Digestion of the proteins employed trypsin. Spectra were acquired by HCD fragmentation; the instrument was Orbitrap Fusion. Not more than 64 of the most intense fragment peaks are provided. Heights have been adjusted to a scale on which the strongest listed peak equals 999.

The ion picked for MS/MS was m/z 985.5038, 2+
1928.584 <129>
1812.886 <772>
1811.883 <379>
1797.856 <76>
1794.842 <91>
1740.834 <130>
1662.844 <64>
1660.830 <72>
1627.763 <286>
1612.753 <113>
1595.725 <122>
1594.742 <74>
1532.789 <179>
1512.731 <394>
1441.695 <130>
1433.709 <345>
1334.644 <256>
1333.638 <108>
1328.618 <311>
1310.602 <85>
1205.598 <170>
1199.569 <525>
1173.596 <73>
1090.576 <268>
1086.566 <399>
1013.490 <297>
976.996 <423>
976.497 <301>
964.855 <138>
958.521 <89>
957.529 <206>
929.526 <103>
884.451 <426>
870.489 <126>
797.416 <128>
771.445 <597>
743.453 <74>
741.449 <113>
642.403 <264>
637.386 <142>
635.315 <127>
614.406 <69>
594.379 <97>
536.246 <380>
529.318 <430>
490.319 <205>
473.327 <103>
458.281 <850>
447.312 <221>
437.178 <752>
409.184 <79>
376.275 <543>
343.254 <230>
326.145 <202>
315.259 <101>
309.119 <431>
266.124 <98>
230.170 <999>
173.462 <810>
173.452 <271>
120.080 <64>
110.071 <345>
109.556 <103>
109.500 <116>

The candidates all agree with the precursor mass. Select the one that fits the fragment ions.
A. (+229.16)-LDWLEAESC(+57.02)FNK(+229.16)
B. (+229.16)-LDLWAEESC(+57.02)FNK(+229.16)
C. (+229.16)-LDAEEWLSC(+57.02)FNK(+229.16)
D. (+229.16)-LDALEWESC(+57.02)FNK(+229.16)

D. Matching the b and y ions to the spectrum gives 15 for A, 15 for B, 15 for C and 21 for D.

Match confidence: confident
What each peak is:
120.080 → Imm-F
230.170 → tag ion
315.259 → a1+
343.254 → b1+
376.275 → y1+
458.281 → b2+
490.319 → y2+
529.318 → b3+
614.406 → a4+
637.386 → y3+
642.403 → b4+
743.453 → a5+
771.445 → b5+
797.416 → y4+
884.451 → y5+
929.526 → a6+
957.529 → b6+
976.497 → prec-H2O++
976.996 → prec-NH3++
1013.490 → y6+
1086.566 → b7+
1173.596 → b8+
1199.569 → y7+
1310.602 → y8-H2O+
1328.618 → y8+
1333.638 → b9+
1441.695 → y9+
1512.731 → y10+
1594.742 → b11+
1627.763 → y11+